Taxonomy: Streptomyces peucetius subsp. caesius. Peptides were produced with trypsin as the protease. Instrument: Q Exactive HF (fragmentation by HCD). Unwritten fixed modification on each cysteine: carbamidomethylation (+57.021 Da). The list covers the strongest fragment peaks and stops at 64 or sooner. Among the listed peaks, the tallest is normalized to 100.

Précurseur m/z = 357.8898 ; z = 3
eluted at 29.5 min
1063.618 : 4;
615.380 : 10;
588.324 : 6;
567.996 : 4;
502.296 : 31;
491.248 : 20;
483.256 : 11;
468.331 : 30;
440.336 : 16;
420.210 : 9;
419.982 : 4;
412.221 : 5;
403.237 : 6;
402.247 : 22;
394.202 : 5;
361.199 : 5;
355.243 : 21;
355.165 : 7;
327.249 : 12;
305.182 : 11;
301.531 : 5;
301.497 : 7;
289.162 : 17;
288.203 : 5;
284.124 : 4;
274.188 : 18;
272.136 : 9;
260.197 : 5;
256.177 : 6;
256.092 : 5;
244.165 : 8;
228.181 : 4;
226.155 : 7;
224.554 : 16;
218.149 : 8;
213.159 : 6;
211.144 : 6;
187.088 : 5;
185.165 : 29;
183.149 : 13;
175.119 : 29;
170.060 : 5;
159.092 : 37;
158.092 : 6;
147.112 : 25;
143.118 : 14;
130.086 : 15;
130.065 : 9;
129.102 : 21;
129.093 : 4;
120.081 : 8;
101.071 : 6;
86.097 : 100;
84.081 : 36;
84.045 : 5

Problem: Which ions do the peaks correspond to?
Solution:
| m/z | ion |
|---|---|
| 84.081 | K-NH3 immonium |
| 86.097 | L/I immonium |
| 129.102 | y1-H2O+ |
| 130.086 | y1-NH3+ |
| 147.112 | y1+ |
| 218.149 | y2+ |
| 226.155 | b4-NH3++ |
| 228.181 | a2+ |
| 256.177 | b2+ |
| 305.182 | y3+ |
| 327.249 | a3+ |
| 355.243 | b3+ |
| 420.210 | y4+ |
| 440.336 | a4+ |
| 468.331 | b4+ |
| 491.248 | y5+ |

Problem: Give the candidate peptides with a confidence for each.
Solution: RVVLLADSAK
Posterior probability: 0.99
Probable second peptide in the scan: KPDAAWLNR [z=3] - y1+ 175.119, y2+ 289.162, y3+ 402.247, b4+ 412.221, b5+ 483.256, y4+ 588.324